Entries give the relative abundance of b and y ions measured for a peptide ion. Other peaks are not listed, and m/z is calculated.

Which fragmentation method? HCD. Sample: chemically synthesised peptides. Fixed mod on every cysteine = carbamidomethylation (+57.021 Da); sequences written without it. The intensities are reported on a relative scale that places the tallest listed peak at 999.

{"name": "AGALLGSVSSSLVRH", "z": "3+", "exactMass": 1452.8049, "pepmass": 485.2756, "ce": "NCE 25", "mass_to_charge": [129.07, 156.08, 200.10, 206.13, 262.67, 306.18, 312.18, 313.19, 349.70, 393.22, 411.25, 426.27, 442.75, 483.29, 486.27, 514.78, 524.33, 570.32, 571.32, 611.36, 627.86, 663.38, 669.39, 691.89, 698.39, 785.43, 884.49, 971.53, 1028.55, 1141.63, 1142.64], "rel_int": [137, 121, 325, 2, 5, 11, 58, 270, 18, 68, 55, 103, 65, 8, 96, 999, 30, 5, 793, 46, 228, 100, 2, 127, 52, 100, 12, 8, 25, 4, 2], "ann": ["b2", "y1", "b3", "y3++", "y4++", "y5++", "y2", "b4", "y6++", "y7++", "y3", "b5", "y8++", "b6", "y9++", "y10++", "y4", "b7", "y11++", "y5", "y12++", "y13++", "b8", "y14++", "y6", "y7", "y8", "y9", "y10", "y11", "b13"]}

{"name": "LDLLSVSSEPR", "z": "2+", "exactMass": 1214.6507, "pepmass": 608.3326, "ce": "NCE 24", "mass_to_charge": [175.12, 229.12, 272.17, 342.20, 401.21, 455.29, 488.25, 494.28, 575.28, 641.39, 674.35, 761.38, 874.46, 987.55, 1102.57], "rel_int": [42, 214, 268, 701, 86, 250, 186, 160, 685, 43, 536, 999, 283, 77, 49], "ann": ["y1", "b2", "y2", "b3", "y3", "b4", "y4", "y9++", "y5", "b6", "y6", "y7", "y8", "y9", "y10"]}

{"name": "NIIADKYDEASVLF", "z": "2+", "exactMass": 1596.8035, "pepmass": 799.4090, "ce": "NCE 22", "mass_to_charge": [166.09, 228.13, 279.17, 341.22, 378.24, 412.26, 465.27, 527.28, 531.76, 536.31, 567.28, 610.79, 655.38, 660.33, 665.35, 685.85, 716.87, 780.38, 818.44, 933.47, 943.44, 1062.51, 1071.54, 1133.55, 1186.56, 1220.58, 1257.60, 1319.65, 1370.68, 1432.73], "rel_int": [80, 338, 999, 196, 57, 62, 51, 46, 38, 21, 205, 596, 25, 320, 16, 19, 306, 10, 34, 39, 8, 66, 12, 126, 57, 248, 94, 602, 113, 21], "ann": ["y1", "b2", "y2", "b3", "y3", "b4", "y4", "b5", "b9++", "y5", "b10++", "b11++", "b6", "b12++", "y6", "y12++", "b13++", "y7", "b7", "b8", "y8", "b9", "y9", "b10", "y10", "b11", "y11", "b12", "y12", "b13"]}

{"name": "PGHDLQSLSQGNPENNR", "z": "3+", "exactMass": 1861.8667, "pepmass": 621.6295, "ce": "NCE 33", "mass_to_charge": [155.08, 175.12, 289.16, 292.14, 315.15, 324.66, 368.17, 403.20, 407.17, 424.72, 468.23, 520.25, 532.25, 560.77, 617.79, 629.30, 648.31, 735.34, 743.34, 800.36, 848.43, 928.42, 935.46, 1015.46, 1063.52, 1120.54, 1234.58], "rel_int": [27, 59, 30, 43, 363, 50, 99, 132, 141, 35, 82, 120, 156, 44, 23, 999, 156, 250, 138, 463, 113, 99, 69, 193, 23, 41, 38], "ann": ["b2", "y1", "y2", "b3", "y5++", "b6++", "b7++", "y3", "b4", "b8++", "b9++", "b5", "y4", "b11++", "b12++", "y5", "b6", "b7", "y6", "y7", "b8", "y8", "b9", "y9", "b10", "b11", "b12"]}

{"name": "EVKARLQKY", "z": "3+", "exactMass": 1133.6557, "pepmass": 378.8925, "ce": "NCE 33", "mass_to_charge": [182.08, 229.12, 276.16, 310.18, 354.21, 389.73, 413.25, 428.25, 453.78, 477.30, 503.31, 551.32, 584.35, 707.42, 778.46, 825.49, 906.55], "rel_int": [999, 33, 14, 249, 44, 453, 244, 42, 632, 729, 49, 22, 14, 60, 195, 87, 21], "ann": ["y1", "b2", "y4++", "y2", "y5++", "y6++", "b7++", "b4", "y7++", "b8++", "y8++", "y4", "b5", "y5", "y6", "b7", "y7"]}

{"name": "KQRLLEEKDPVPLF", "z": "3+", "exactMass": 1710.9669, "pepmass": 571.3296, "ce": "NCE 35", "mass_to_charge": [166.09, 257.16, 279.17, 320.22, 376.22, 384.74, 449.26, 475.29, 513.31, 526.35, 570.82, 619.35, 639.43, 668.88, 717.41, 768.47, 773.95, 897.52, 1025.61, 1140.64], "rel_int": [748, 21, 354, 52, 715, 48, 36, 21, 169, 28, 807, 903, 60, 999, 83, 160, 90, 231, 133, 319], "ann": ["y1", "b2", "y2", "b5++", "y3", "b6++", "b7++", "y4", "b8++", "b4", "b9++", "b10++", "b5", "b11++", "b12++", "b6", "b13++", "b7", "b8", "b9"]}

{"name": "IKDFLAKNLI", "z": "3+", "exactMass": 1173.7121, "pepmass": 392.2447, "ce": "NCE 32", "mass_to_charge": [132.10, 242.19, 245.19, 357.21, 359.23, 465.77, 487.32, 504.28, 522.32, 531.32, 558.36, 617.37, 688.40, 816.50, 930.54], "rel_int": [999, 309, 169, 453, 69, 198, 322, 401, 93, 103, 720, 189, 260, 219, 210], "ann": ["y1", "b2", "y2", "b3", "y3", "b8++", "y4", "b4", "b9++", "y9++", "y5", "b5", "b6", "b7", "b8"]}

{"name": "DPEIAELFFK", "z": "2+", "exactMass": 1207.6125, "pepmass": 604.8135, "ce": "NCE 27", "mass_to_charge": [147.11, 213.09, 294.18, 342.13, 377.71, 441.25, 455.21, 526.25, 547.30, 554.33, 655.29, 683.38, 754.41, 768.38, 867.50, 915.45, 996.54, 1062.51], "rel_int": [159, 280, 176, 891, 34, 141, 173, 61, 415, 129, 45, 200, 999, 47, 510, 60, 297, 54], "ann": ["y1", "b2", "y2", "b3", "y6++", "y3", "b4", "b5", "y9++", "y4", "b6", "y5", "y6", "b7", "y7", "b8", "y8", "b9"]}

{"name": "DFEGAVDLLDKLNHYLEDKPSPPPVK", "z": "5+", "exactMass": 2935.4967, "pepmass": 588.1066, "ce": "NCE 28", "mass_to_charge": [147.11, 263.10, 361.22, 392.15, 482.78, 537.34, 603.84, 621.34, 659.69, 685.37, 697.38, 721.42, 735.08, 773.42, 806.44], "rel_int": [190, 999, 468, 124, 83, 296, 261, 176, 217, 241, 277, 338, 311, 821, 324], "ann": ["y1", "b2", "y7++", "b3", "y9++", "y5", "y11++", "y16+++", "y17+++", "y12++", "y18+++", "y7", "y19+++", "y20+++", "y21+++"]}

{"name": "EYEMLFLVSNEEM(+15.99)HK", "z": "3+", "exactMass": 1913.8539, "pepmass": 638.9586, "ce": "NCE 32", "mass_to_charge": [147.11, 284.17, 293.11, 422.16, 431.21, 445.69, 495.22, 551.76, 560.25, 625.30, 666.28, 681.84, 689.29, 747.36, 803.34, 811.88, 890.37, 926.43, 989.44, 1102.52, 1249.59], "rel_int": [117, 110, 133, 59, 88, 207, 313, 328, 97, 406, 32, 217, 147, 111, 190, 34, 999, 84, 578, 242, 87], "ann": ["y1", "y2", "b2", "b3", "y3", "y7++", "y8++", "y9++", "y4", "y10++", "b5", "y11++", "y5", "y12++", "y6", "y13++", "y7", "b7", "y8", "y9", "y10"]}